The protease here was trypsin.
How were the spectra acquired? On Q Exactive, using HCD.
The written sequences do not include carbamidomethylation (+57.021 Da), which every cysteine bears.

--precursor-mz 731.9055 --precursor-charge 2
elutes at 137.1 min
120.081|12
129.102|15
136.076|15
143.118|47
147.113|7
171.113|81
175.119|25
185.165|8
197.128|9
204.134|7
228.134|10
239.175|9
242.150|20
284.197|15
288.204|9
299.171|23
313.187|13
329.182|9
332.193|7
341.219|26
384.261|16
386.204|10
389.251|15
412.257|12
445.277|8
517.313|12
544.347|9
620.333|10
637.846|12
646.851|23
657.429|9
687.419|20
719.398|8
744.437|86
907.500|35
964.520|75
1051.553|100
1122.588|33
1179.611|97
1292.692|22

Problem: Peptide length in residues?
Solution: 15 residues long.

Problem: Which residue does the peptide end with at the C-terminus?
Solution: R (arginine).

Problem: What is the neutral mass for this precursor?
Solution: From (m/z − 1.00728) × 2 we get 1461.796 Da.

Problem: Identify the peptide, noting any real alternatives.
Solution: AVIGASGYGGLQTIR - 99%

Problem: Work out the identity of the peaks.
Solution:
- 136.076: Imm-Y
- 143.118: a2
- 171.113: b2
- 175.119: y1
- 228.134: int. GGL
- 242.150: int. LQ
- 284.197: b3
- 288.204: y2
- 299.171: int. GLQ
- 329.182: int. IGAS
- 341.219: b4
- 384.261: a5
- 389.251: y3
- 412.257: b5
- 517.313: y4
- 637.846: y13-18^2
- 646.851: y13^2
- 687.419: y6
- 744.437: y7
- 907.500: y8
- 964.520: y9
- 1051.553: y10
- 1122.588: y11
- 1179.611: y12
- 1292.692: y13

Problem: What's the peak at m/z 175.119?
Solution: That's y1 at m/z 175.119, in other words the last residue (R), charge 1+.

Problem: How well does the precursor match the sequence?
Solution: theoretical_mz=731.9043; error=+1.7 ppm.

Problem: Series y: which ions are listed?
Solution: y1, y2, y3, y4, y6, y7, y8, y9, y10, y11, y12 and y13.